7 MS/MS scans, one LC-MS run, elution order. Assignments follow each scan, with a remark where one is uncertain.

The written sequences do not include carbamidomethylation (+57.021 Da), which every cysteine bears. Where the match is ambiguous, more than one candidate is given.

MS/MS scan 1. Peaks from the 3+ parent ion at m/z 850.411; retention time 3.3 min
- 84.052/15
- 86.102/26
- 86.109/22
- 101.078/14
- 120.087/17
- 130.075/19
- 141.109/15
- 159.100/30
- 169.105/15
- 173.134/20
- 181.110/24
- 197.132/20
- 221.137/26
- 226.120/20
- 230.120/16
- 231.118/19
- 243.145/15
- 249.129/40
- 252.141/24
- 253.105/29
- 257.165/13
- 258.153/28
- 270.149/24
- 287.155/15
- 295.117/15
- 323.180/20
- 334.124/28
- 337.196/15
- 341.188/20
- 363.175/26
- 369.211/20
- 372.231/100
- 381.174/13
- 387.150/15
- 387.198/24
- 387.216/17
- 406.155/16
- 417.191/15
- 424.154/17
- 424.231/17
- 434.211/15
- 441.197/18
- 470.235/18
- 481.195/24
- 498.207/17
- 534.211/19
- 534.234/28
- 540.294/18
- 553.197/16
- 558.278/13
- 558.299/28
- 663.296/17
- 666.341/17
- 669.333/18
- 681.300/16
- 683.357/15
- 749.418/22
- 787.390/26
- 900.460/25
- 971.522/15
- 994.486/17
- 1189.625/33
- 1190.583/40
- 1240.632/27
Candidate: SLWM[Oxidation]FEEQIEPATALTQWPQK
ID confidence: very likely, 90%
Runners-up: -
Monoisotopic mass: 2548.2308 Da
Bond coverage: 7 of 20
Protein match: 4Fe-4S binding protein (porD, G5EAS0)
Protein positions: 104-124
Marked peaks:
558.299 y4
787.390 y6
971.522 y8
1240.632 y11
387.198 b3
534.234 b4
681.300 b5
540.294 y4-H2O
669.333 y5-NH3
470.235 b4-CH4SO
663.296 b5-H2O
387.150 int(EEQ)
387.216 int(TALT)
406.155 int(FEE)
424.154 int(M[Oxidation]FE)
534.211 int(FEEQ)
553.197 int(M[Oxidation]FEE)

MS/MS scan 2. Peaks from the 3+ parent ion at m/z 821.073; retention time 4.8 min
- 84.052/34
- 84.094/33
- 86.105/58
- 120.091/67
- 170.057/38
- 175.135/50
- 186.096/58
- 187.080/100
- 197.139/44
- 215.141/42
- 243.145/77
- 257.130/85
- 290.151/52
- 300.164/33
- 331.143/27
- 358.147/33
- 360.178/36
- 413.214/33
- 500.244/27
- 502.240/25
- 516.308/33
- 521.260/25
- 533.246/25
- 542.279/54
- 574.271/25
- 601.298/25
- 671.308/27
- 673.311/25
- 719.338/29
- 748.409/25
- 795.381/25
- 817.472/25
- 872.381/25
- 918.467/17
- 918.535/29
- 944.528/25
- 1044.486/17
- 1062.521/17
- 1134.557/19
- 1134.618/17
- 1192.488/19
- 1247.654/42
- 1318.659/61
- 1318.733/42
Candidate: ELGEIPFYGHALTDTGMILIDR
ID confidence: very likely, 90%
Runners-up: -
Monoisotopic mass: 2460.2359 Da
Bond coverage: 10 of 21
Protein match: 1-acyl-sn-glycerol-3-phosphate acyltransferase (plsC, O25903)
Protein positions: 98-119
Marked peaks:
290.151 y2
516.308 y4
817.472 y7
918.535 y8
1134.557 y10
1247.654 y11
1318.733 y12
243.145 b2
300.164 b3
542.279 b5
748.409 y14-NH3++
215.141 a2
673.311 int(PFYGHA)

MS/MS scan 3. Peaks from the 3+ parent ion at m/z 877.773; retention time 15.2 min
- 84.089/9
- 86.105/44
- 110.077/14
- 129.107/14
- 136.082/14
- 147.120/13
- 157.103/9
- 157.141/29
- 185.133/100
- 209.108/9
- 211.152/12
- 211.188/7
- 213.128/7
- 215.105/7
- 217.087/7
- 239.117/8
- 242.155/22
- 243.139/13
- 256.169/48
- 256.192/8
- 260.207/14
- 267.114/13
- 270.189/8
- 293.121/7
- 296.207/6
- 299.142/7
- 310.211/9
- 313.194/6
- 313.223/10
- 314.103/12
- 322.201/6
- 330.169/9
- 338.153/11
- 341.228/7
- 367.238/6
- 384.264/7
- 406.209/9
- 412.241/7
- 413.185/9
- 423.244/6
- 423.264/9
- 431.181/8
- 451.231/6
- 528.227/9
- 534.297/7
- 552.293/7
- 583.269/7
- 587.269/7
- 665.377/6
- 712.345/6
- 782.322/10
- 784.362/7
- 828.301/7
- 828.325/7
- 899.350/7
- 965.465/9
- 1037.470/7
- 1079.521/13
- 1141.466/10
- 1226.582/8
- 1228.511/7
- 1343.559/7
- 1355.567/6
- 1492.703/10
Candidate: LAALGVVDSEIAHEFNANDLEYLK
ID confidence: very likely, 90%
Runners-up: -
Monoisotopic mass: 2630.3228 Da
Bond coverage: 10 of 23
Marked peaks:
260.207 y2
423.264 y3
552.293 y4
665.377 y5
965.465 y8
1079.521 y9
1226.582 y10
1492.703 y12
185.133 b2
256.169 b3
534.297 y4-H2O
330.169 int(SEI)
451.231 int(EIAH)

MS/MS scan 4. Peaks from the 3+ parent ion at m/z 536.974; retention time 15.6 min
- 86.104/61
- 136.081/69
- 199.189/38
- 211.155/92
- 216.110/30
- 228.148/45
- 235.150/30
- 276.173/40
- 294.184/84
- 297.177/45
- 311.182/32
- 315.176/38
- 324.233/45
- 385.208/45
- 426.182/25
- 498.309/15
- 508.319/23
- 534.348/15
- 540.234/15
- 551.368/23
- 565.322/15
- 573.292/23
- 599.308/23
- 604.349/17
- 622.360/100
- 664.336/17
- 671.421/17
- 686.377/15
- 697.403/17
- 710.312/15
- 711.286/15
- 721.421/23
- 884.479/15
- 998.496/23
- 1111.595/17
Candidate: SSPLIINYVNTIFK
ID confidence: near certain, 99%
Runners-up: -
Monoisotopic mass: 1607.8923 Da
Bond coverage: 8 of 13
Marked peaks:
294.184 y2
508.319 y4
622.360 y5
721.421 y6
884.479 y7
998.496 y8
1111.595 y9
385.208 b4
498.309 b5
276.173 y2-H2O
604.349 y5-H2O
324.233 int(PLI)

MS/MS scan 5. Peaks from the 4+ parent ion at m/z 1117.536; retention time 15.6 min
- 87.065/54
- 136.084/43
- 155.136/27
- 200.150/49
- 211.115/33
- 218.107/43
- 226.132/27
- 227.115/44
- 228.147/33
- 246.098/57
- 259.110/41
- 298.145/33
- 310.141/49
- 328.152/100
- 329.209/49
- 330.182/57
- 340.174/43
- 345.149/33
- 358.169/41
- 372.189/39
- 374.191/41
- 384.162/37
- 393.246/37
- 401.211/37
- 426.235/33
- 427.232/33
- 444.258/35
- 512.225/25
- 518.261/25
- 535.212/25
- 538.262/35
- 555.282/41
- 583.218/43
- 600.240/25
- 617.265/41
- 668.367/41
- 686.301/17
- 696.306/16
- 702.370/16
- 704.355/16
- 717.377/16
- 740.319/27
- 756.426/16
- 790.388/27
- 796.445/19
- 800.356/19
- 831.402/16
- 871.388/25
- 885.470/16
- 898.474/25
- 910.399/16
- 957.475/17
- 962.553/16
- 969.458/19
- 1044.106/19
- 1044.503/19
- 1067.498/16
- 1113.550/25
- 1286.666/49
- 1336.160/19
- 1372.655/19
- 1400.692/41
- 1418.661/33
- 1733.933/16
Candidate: NMSGNLPETINIYGYEVSGNVQYKNFVGTFSVARSWPTAR
ID confidence: toss-up, 60%
Runners-up: none of these - toss-up, 40%
Marked peaks:
444.258 y4
717.377 y6
898.474 y16++
962.553 y17++
1286.666 y23++
1336.160 y24++
1400.692 y25++
246.098 b2
617.265 b6
228.147 y2-H2O
330.182 y3-NH3
426.235 y4-H2O
427.232 y4-NH3
1113.550 y10-NH3
600.240 b6-NH3
696.306 b7-H2O
259.110 int(SGN)
310.141 int(PET-H2O)
328.152 int(PET)
358.169 int(VSGN)
372.189 int(SGNL)
384.162 int(YGY)
555.282 int(PETIN)
668.367 int(PETINI)

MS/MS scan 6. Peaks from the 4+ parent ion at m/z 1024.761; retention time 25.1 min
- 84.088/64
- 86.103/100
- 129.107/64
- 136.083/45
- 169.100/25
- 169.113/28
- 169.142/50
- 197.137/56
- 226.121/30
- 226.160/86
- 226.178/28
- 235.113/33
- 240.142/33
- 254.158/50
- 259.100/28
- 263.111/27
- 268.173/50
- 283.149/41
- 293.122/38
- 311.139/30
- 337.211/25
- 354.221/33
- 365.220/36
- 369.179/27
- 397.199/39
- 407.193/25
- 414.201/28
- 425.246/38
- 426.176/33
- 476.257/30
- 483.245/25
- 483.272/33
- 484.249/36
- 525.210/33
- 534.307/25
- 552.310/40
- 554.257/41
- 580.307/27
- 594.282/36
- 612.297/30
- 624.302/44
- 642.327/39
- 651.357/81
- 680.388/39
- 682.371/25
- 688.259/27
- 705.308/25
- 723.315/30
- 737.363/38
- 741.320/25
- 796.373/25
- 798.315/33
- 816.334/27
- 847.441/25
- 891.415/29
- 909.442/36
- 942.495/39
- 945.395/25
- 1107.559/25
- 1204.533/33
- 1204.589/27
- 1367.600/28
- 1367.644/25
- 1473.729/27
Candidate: EEPKQEPAPVVEEKPAVESGTIIASIYFDFDKYEIK
ID confidence: likely, 65%
Runners-up: EEPKQEPAPVVEEKPAIESGTIIASVYFDFDKYEIK - long shot, 25%
Marked peaks (top candidate):
552.310 y4
680.388 y5
942.495 y7
1367.644 y10
259.100 b2
484.249 b4
612.297 b5
741.320 b6
909.442 b8
1204.589 b11
534.307 y4-H2O
594.282 b5-H2O
723.315 b6-H2O
891.415 b8-H2O
1107.559 b21-H2O++
365.220 int(PAPV)
407.193 int(DKY)
425.246 int(PVVE)
554.257 int(FDKY)
580.307 int(PKQEP)
682.371 int(PVVEEK)

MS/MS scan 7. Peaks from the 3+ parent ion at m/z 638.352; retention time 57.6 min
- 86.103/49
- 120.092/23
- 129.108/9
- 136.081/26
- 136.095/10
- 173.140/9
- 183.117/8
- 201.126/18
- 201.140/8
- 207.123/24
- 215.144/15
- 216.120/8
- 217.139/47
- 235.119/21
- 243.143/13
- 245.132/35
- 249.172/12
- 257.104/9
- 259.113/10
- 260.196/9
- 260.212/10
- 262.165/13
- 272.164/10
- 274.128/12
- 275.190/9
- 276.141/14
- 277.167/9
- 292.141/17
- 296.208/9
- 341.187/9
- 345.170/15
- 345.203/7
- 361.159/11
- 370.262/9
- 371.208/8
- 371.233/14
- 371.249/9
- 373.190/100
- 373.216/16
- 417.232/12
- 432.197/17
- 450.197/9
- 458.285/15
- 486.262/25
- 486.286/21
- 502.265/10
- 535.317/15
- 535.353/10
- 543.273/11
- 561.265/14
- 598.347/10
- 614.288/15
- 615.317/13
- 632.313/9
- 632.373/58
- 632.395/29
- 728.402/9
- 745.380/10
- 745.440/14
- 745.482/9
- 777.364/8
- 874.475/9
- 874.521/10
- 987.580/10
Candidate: LSLSFGSAYIELPFQIK
ID confidence: very likely, 90%
Runners-up: -
Monoisotopic mass: 1912.0346 Da
Bond coverage: 7 of 16
Marked peaks:
260.196 y2
535.317 y4
632.373 y5
745.440 y6
874.521 y7
987.580 y8
201.126 b2
371.233 y3-NH3
183.117 b2-H2O
745.380 b8-H2O

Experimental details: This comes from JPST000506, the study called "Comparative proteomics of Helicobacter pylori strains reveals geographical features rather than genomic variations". Experimental condition: organism: Helicobacter pylori. Digestion: trypsin.